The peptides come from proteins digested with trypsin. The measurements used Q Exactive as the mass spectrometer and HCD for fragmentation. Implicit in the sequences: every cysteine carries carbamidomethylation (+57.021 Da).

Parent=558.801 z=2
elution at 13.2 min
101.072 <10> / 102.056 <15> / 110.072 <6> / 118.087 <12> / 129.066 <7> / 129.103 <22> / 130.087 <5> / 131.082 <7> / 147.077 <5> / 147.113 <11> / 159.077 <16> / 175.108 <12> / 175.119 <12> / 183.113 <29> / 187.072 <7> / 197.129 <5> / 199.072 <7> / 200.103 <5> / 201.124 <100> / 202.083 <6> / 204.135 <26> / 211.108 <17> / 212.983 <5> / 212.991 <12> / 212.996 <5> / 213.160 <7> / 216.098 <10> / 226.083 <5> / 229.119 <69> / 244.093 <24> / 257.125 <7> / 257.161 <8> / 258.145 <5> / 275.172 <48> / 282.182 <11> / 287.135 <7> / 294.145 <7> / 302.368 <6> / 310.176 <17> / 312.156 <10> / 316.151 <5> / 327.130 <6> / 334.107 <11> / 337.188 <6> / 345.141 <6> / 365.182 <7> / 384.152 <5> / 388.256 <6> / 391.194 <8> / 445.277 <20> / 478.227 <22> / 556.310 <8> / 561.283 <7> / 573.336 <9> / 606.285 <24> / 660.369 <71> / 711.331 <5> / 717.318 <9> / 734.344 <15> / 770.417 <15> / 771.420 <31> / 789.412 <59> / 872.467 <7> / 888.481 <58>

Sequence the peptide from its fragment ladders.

The precursor is at m/z 558.801, its charge is 2+, and its neutral mass is 1115.587 Da.

y ladder (C-terminus first), start = water + proton (19.018):
y1 147.113: +128.095 = K
y2 204.135: +57.022 = G
y3 275.172: +71.037 = A
y4 388.256: +113.084 = L/I
y5 445.277: +57.021 = G
y6 573.336: +128.059 = Q
y7 660.369: +87.033 = S
y8 789.412: +129.043 = E
y9 888.481: +99.069 = V
From the final y ion to the full peptide (MH+): 228.11 = a mass that would fit D + L/I, or E + V

What the steps support is (228.11 Da)VESQGLAGK; they leave the rest open. L = Leu or Ile.

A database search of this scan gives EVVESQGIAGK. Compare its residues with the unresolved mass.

EV weighs 228.111, for the gap of 228.11.
The peptide's calculated mass is 1115.582 Da.

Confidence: 99%
Annotated peaks:
101.07: imm(Q)
102.06: a1
129.07: internal AG
129.10: y1-H2O
130.09: y1-NH3
147.11: y1
201.12: a2
204.14: y2
211.11: b2-H2O
216.10: internal SQ
229.12: b2
257.16: y3-H2O
258.15: y3-NH3
275.17: y3
310.18: b3-H2O
316.15: internal VES
327.13: internal ESQ-H2O
345.14: internal ESQ
388.26: y4
445.28: y5
556.31: y6-NH3
573.34: y6
660.37: y7
711.33: b7-H2O
789.41: y8
888.48: y9